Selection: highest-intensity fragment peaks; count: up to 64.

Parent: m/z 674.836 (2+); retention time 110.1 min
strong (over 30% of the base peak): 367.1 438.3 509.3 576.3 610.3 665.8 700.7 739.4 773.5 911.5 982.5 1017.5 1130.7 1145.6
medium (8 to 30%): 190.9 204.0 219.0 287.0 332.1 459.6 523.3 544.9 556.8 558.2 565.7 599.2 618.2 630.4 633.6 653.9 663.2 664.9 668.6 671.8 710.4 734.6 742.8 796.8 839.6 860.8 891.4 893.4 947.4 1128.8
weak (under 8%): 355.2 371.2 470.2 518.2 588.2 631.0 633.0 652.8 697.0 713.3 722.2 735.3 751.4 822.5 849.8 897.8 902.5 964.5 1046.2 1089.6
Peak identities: 367.1 (y3 +YGK), 438.3 (y4 +A), 509.3 (y5 +A), 610.3 (y6 +T), 773.5 (y7 +Y), 902.5 (y8 +E), 1017.5 (y9 +D), 1130.7 (y10 +I), 565.7 (y10++), 219.0 (b2 +AF), 332.1 (b3 +I), 576.3 (b5 +DE), 739.4 (b6 +Y), 911.5 (b8 +TA), 982.5 (b9 +A), 1145.6 (b10 +Y), 556.8 (y10-H2O++), 630.4 (y11-H2O++), 822.5 (b7-H2O), 893.4 (b8-H2O), 964.5 (b9-H2O), 665.8 (parent-H2O++)
Putative IDs: {"AFIDEYTAAYGK": "confident, 99%"}
Modifications: none
Theoretical neutral mass: 1347.6347 Da
Intensity explained: 63%
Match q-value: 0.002
Protein: Branched-chain amino acid ABC transporter substrate-binding protein (DSCO28_11220, A0A5K7ZHU2)
Protein positions: 293-304
Stretches of unproven order: A1-F2, G11-K12

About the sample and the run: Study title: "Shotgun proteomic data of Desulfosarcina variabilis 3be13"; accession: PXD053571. Sample species: Desulfosarcina variabilis str. Montpellier. Desulfosarcina variabilis 3be13, a sulfate-reducing bacterium, was grown on different organic substrates and analysed by shotgun proteomics. The design compares protein abundance across substrate adaptation conditions with biological replicates. Sample conditions: strain: 3be13; material: cell pellet. Digest: trypsin. Source instrument: Bruker Daltonics amaZon series. Fragment tolerance: 0.5 m/z.